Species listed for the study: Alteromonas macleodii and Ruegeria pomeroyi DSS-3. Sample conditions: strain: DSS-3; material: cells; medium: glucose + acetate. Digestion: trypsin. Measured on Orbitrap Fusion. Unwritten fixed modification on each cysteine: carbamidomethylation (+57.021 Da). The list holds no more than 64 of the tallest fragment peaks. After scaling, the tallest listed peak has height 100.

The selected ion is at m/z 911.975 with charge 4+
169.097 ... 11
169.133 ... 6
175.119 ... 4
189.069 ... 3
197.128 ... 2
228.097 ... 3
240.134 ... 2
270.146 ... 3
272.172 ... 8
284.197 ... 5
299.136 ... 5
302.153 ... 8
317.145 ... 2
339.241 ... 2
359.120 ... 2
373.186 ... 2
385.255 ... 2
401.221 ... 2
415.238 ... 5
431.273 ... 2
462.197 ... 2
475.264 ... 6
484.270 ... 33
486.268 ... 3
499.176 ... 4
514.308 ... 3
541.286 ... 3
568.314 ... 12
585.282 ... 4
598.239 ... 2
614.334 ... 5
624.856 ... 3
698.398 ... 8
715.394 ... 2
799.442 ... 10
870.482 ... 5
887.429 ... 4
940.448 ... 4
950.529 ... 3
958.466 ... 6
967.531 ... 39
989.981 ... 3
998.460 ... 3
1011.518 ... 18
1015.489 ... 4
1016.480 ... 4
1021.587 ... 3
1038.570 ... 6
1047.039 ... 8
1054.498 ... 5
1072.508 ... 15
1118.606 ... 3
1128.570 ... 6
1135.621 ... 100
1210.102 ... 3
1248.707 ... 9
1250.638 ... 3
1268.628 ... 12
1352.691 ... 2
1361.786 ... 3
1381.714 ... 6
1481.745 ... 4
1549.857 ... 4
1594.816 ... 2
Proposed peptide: LGLMAQTGDAGGPVIDDQGTVVGMLLPAPATGQQLPR
Confidence: almost certain
Theoretical neutral mass: 3643.8702 Da
Protein's organism: Ruegeria pomeroyi
Neutral mass: 3643.871 Da
Residues the ladder does not order: L1-L3, A5-Q6, T7-D9, P13-V14, D16-V22, G23-M24, G32-Q34
Ion assignments: 1135.621 [y11+], 967.531 [y9+], 484.270 [y9++], 1072.508 [b12+], 568.314 [y11++], 1268.628 [b14+], 169.097 [int. PA], 799.442 [y7+], 1248.707 [y12+], 698.398 [y6+], 272.172 [y2+], 302.153 [int. GLM], 475.264 [y9-H2O++], 1038.570 [y10+], 1381.714 [b15+], 169.133 [int. PV-CO], 958.466 [b10+], 870.482 [y8+], 1054.498 [b12-H2O+], 284.197 [b3+], 614.334 [b6+], 415.238 [b4+], 887.429 [b9+], 940.448 [b10-H2O+], 1015.489 [b11+], 175.119 [y1+], 1549.857 [y15+], 624.856 [y12++], 998.460 [b11-NH3+], 189.069 [int. GM], 1361.786 [y13+], 270.146 [int. PAT], 385.255 [y3+], 240.134 [int. APA], 401.221 [int. VGML], 197.128 [int. PV], 359.120 [int. DDQ]